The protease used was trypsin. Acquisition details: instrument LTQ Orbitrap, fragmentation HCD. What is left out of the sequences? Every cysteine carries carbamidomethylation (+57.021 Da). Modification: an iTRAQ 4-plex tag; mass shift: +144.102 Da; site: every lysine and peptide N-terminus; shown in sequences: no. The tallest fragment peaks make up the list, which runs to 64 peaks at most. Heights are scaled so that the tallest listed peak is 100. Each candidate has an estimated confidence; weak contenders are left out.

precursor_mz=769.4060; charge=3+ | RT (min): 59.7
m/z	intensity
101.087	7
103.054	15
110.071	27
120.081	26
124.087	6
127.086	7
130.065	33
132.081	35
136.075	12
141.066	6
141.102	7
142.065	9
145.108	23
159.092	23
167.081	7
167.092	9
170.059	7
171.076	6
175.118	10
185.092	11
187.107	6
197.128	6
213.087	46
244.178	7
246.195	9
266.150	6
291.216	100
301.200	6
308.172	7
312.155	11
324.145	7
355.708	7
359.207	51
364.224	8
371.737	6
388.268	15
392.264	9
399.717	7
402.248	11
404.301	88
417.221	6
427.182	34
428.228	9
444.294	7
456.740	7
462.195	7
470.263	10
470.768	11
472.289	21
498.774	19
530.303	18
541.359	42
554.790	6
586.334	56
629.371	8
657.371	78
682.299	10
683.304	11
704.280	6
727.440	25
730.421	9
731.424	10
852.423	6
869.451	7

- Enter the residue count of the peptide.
  Residues: 18.

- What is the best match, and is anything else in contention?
  * VDINAPDVDVQGPDWHLK: 99%

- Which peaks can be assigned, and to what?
  110.071 → immonium H
145.108 → intact tag
159.092 → immonium W
185.092 → int. PD-28
213.087 → int. PD
244.178 → b1
291.216 → y1
312.155 → int. PDV
324.145 → int. WH
355.708 → y4-17^2
359.207 → b2
364.224 → y4^2
404.301 → y2
427.182 → int. PDVD
444.294 → a3
470.263 → y6^2
470.768 → y6^2 iso1
472.289 → b3
498.774 → y7^2
541.359 → y3
586.334 → b4
657.371 → b5
727.440 → y4
852.423 → b7-17
869.451 → b7